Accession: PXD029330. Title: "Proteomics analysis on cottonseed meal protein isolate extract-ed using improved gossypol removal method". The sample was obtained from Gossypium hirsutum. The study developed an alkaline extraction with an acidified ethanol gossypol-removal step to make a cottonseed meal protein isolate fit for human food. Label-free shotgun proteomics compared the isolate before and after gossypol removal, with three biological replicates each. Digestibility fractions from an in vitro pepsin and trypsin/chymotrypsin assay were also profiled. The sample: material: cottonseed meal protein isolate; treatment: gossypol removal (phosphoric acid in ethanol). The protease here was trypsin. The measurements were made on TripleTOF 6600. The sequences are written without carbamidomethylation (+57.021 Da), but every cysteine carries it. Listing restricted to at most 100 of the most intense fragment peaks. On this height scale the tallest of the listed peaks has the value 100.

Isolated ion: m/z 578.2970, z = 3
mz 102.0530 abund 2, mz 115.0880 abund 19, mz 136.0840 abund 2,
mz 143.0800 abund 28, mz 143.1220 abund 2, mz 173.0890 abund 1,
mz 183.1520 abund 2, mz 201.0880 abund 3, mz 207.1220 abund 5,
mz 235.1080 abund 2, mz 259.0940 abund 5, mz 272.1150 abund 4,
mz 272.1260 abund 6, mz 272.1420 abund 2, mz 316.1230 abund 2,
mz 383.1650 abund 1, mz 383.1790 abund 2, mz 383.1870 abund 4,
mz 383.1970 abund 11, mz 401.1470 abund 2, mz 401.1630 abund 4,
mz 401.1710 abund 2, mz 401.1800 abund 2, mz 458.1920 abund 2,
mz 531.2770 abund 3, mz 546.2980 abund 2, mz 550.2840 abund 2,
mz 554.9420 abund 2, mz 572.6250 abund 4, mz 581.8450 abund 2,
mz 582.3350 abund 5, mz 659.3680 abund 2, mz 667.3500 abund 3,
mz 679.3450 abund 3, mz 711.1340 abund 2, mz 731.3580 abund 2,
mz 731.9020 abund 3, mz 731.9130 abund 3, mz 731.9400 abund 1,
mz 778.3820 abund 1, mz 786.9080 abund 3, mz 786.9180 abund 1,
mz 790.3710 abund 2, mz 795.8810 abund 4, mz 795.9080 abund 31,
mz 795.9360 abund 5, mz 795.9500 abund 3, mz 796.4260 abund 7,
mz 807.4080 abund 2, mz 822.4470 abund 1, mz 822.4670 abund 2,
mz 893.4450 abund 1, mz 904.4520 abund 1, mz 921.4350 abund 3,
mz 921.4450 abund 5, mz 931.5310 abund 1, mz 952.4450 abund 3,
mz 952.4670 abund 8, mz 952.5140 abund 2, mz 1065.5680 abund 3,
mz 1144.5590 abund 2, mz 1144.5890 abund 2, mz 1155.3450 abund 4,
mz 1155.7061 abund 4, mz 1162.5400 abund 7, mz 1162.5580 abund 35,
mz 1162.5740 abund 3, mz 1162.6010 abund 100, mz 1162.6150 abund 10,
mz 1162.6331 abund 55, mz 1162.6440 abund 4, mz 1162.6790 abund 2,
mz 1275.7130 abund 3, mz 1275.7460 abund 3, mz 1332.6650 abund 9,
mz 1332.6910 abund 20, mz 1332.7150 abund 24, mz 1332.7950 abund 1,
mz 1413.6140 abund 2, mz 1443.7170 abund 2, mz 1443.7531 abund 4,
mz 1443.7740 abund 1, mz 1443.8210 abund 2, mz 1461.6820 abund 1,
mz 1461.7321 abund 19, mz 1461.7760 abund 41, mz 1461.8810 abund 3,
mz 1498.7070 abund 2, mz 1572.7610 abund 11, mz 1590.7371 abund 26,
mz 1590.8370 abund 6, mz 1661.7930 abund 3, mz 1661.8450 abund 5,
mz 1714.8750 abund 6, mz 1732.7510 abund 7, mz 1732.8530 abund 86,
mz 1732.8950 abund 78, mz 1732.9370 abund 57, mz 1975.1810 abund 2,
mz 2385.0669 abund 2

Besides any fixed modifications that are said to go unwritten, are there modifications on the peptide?
None to report.

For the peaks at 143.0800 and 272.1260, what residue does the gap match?
The observed gap, 129.0460, agrees with the residue mass of glutamate (E), 129.0426.

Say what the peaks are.
- 952.4670: y8
- 1065.5680: y9
- 1162.6150: y10
- 1275.7130: y11
- 1332.7150: y12
- 1461.7760: y13
- 795.9080: y14^2
- 1661.8450: y15
- 143.0800: b2
- 272.1260: b3
- 401.1630: b4
- 458.1920: b5
- 1144.5890: y10-H2O
- 1443.7531: y13-H2O
- 1572.7610: y14-H2O
- 786.9080: y14-H2O^2
- 115.0880: a2
- 572.6250: precursor-NH3^3

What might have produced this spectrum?
AAEEGIPINEDKFATK
Est. probability: 99%
Alternatives: nothing close

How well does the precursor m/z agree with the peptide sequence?
A theoretical m/z of 578.2966 puts the error at +0.7 ppm.

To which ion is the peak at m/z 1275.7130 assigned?
That's y11 at m/z 1275.7130, in other words the last 11 residues (IPINEDKFATK), charge 1+.